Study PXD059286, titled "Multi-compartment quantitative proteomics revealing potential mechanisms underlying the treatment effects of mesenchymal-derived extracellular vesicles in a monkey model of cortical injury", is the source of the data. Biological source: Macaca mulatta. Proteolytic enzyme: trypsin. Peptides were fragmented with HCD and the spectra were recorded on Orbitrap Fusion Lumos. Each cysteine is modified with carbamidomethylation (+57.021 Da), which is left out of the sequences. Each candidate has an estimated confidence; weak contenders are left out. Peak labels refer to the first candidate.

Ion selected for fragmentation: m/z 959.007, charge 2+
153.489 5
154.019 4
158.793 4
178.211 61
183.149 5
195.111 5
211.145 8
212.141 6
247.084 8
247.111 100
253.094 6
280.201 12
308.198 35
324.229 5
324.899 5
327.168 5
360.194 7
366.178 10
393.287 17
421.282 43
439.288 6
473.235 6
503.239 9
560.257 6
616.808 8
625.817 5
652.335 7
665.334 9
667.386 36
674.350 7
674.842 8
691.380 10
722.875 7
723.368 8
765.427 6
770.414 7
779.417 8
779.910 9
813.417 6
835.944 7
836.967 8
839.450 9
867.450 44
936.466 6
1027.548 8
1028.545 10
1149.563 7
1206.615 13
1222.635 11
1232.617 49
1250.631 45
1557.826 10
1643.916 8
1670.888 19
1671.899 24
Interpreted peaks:
y2 +PM	247.111
y3 +L	360.194
y6 +PPL	667.386
b2 +DH	253.094
b3 +L	366.178
b4 +H	503.239
b5 +G	560.257
b8 +PPL	867.450
b11 +PQG	1149.563
b12 +T	1250.631
b12^2	625.817
b13^2 +P	674.350
b14^2 +P	722.875
b15 +L	1557.826
b15^2	779.417
b16 +L	1670.888
b16^2	835.944
b12-H2O	1232.617
b12-H2O^2	616.808
b13-H2O^2	665.334
b15-H2O^2	770.414
a8	839.450
a12	1222.635
int PL-CO	183.149
int PL	211.145
int PPL	308.198
int PLL	324.229
int PPLL	421.282
b16 M+1	1671.899
Putative IDs:
#1 DHLHGPPLPQGTPPLLPM (confidence 0.99)
Modified residues: none; Chemical formula: C88H137N23O23S; Matched intensity: 69%; Backbone bonds with an ion: 11 of 17; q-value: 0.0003; Observed mass: 1915.999 Da; Specificity: one end was not made by the enzyme